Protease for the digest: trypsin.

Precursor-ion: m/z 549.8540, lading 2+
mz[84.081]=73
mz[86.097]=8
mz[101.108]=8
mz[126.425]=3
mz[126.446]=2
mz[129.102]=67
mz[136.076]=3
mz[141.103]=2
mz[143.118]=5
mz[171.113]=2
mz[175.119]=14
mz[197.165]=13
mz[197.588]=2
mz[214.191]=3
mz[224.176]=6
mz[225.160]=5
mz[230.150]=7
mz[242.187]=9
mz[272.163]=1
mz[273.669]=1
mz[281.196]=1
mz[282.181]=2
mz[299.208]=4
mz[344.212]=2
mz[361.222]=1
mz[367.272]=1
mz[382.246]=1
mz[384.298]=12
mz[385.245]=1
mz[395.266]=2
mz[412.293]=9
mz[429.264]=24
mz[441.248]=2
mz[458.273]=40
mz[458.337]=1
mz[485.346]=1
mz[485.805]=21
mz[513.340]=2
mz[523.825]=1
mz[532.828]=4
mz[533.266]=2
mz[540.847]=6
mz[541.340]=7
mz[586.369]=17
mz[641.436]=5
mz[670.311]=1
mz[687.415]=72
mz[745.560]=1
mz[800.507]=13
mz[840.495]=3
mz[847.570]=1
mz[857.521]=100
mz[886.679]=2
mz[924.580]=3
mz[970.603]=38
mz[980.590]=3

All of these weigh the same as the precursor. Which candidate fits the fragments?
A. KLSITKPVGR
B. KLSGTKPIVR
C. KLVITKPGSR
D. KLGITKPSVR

D
Matched b and y ions by option: 7 for A, 7 for B, 7 for C and 17 for D.

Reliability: 99%
Fragment assignments: 175.119 (y1), 361.222 (y3), 458.273 (y4), 586.369 (y5), 687.415 (y6), 344.212 (y6(2+)), 800.507 (y7), 857.521 (y8), 429.264 (y8(2+)), 970.603 (y9), 485.805 (y9(2+)), 242.187 (b2), 299.208 (b3), 412.293 (b4), 513.340 (b5), 641.436 (b6), 924.580 (b9), 441.248 (y4-NH3), 840.495 (y8-NH3), 224.176 (b2-H2O), 225.160 (b2-NH3), 281.196 (b3-H2O), 282.181 (b3-NH3), 395.266 (b4-NH3), 101.108 (a1), 214.191 (a2), 384.298 (a4), 485.346 (a5), 540.847 (precursor-H2O(2+)), 541.340 (precursor-NH3(2+)), 143.118 (int LG-CO), 171.113 (int LG), 230.150 (int TK), 385.245 (int LGIT), 84.081 (immonium K-NH3), 86.097 (immonium L/I)